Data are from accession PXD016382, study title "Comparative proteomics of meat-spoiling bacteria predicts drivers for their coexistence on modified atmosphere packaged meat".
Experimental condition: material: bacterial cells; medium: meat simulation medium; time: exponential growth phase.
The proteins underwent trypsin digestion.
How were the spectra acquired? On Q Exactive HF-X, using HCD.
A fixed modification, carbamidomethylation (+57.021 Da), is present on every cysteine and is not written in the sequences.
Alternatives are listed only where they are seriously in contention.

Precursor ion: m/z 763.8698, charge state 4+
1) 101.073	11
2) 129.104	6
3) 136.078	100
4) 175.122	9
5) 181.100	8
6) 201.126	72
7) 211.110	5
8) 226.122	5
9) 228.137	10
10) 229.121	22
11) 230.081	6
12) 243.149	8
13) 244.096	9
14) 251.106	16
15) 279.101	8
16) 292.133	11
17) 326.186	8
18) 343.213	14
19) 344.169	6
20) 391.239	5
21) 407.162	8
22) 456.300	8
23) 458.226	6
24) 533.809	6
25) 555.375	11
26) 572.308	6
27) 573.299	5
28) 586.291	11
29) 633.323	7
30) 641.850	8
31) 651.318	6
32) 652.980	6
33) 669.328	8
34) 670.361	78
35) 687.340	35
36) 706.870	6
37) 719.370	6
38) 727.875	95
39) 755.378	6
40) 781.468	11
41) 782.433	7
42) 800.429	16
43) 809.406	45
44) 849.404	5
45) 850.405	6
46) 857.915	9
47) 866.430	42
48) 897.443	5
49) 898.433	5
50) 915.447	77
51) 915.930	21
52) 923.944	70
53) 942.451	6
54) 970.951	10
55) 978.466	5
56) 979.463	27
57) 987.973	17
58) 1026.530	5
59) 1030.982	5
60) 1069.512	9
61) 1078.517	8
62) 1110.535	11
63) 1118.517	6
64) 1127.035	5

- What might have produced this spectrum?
  DINKDTIDYQDNYDGSEREPEVLPAR
Confidence in the match: 0.99

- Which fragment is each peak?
  101.07  imm. Q
136.08  imm. Y
175.12  y1
201.13  a2
211.11  b2-18
228.14  int(IN)
229.12  b2
230.08  int(DN)
243.15  int(NK)
244.10  int(QD)
251.11  int(DY-28)
279.10  int(DY)
292.13  int(YQ)
326.19  y3-17
343.21  y3
391.24  y7^2+
407.16  int(DYQ)
456.30  y4
458.23  b8^2+
533.81  y9^2+
555.38  y5
586.29  b5
641.85  y11^2+
669.33  b6-18
670.36  y12^2+
687.34  b6
727.88  y13^2+
781.47  y7
800.43  b7
809.41  y14^2+
857.92  y15-17^2+
866.43  y15^2+
897.44  b8-18
898.43  b8-17
915.45  b8
923.94  y16^2+
979.46  y17-17^2+
987.97  y17^2+
1069.51  y18^2+
1078.52  b9
1118.52  y19-17^2+

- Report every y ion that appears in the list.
  y1, y3, y4, y5, y7, y9, y11, y12, y13, y14, y15, y16, y17 and y18.

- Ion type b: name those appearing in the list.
  b2, b5, b6, b7, b8 and b9.

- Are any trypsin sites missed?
  The chain stayed uncut after K4 and R18, which makes 2.